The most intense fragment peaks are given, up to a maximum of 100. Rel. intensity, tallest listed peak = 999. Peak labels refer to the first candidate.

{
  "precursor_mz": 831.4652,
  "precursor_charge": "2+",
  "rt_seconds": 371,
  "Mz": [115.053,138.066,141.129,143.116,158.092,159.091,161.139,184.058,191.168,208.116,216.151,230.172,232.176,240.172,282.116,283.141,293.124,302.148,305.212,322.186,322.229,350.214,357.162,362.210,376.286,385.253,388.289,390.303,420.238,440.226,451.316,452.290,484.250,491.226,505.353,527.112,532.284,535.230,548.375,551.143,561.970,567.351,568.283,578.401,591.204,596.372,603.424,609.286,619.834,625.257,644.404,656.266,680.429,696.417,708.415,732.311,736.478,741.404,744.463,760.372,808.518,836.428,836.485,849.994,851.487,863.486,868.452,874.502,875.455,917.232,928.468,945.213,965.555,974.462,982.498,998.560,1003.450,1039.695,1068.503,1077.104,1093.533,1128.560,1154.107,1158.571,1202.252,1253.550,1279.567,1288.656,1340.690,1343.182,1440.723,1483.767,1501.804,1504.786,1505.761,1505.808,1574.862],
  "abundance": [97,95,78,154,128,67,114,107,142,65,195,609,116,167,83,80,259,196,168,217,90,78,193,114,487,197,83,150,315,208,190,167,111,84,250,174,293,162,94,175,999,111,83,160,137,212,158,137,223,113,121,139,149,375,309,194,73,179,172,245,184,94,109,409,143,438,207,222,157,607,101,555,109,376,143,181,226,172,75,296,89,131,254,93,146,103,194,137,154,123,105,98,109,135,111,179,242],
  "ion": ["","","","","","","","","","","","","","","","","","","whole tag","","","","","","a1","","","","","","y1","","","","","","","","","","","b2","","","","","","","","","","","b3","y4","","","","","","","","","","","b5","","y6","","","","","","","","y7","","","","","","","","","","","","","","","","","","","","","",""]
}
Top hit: [+304.2071]-VYLNGDGMGK[+304.2071]
Chance of being right: 90%
PTMs: a TMTpro tag on the N-terminus and a TMTpro tag on K10 | Calculated monoisotopic mass: 1660.9104 Da | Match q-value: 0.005 | Taxon: Homo sapiens

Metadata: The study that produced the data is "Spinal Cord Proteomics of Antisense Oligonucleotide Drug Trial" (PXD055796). This one is from Homo sapiens. Experimental condition: run type: fraction series; material: spinal cord tissue; extract: high-pH reversed-phase peptide fraction; fraction: 05. Digest: trypsin. Tandem mass spectra were obtained on Orbitrap Astral by means of HCD fragmentation.